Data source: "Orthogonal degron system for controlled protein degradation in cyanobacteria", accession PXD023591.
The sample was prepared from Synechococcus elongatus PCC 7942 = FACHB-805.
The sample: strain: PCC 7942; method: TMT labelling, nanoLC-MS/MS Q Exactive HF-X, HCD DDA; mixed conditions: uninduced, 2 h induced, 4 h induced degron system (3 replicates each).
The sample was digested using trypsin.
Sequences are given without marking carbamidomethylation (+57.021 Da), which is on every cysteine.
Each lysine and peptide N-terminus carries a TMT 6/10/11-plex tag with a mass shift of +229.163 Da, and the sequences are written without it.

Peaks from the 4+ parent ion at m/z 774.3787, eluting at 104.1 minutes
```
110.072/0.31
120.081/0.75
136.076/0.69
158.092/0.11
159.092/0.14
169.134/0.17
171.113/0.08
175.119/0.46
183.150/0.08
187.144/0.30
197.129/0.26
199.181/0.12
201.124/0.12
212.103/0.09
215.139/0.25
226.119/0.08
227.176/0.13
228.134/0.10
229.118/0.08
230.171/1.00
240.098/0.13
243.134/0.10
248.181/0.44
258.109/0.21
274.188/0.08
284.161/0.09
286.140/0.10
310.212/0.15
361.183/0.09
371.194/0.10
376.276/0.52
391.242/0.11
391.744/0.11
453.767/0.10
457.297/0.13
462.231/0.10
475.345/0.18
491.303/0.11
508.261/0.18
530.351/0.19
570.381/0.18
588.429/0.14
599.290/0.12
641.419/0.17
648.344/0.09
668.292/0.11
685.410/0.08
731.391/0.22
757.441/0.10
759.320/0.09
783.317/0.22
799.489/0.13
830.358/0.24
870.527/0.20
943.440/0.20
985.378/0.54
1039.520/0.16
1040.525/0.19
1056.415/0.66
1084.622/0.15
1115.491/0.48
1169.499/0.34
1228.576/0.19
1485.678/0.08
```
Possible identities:
1. YDCDSDALLLTIEQIGDIACHTGER: 90%
PTMs: only the fixed ones; Monoisotopic mass: 3093.4586 Da; Precursor error: +8.7 ppm; Bonds covered: 16 of 24; From protein: Histidine biosynthesis bifunctional protein HisIE (hisI, Q31LP4); Organism: Synechococcus elongatus; Precursor neutral mass: 3093.486 Da
Fragment annotation: 230.171 cleaved tag; 136.076 immonium Y; 1056.415 b7; 985.378 b6; 1115.491 y10; 175.119 y1; 1169.499 b8; 110.072 immonium H; 830.358 y7; 783.317 b4; 943.440 y8; 1228.576 y11; 508.261 b2; 599.290 y5; 668.292 b3; 158.092 y1-NH3; 462.231 y4; 286.140 IGD internal; 371.194 IEQ internal; 759.320 y6; 361.183 y3; 1485.678 y13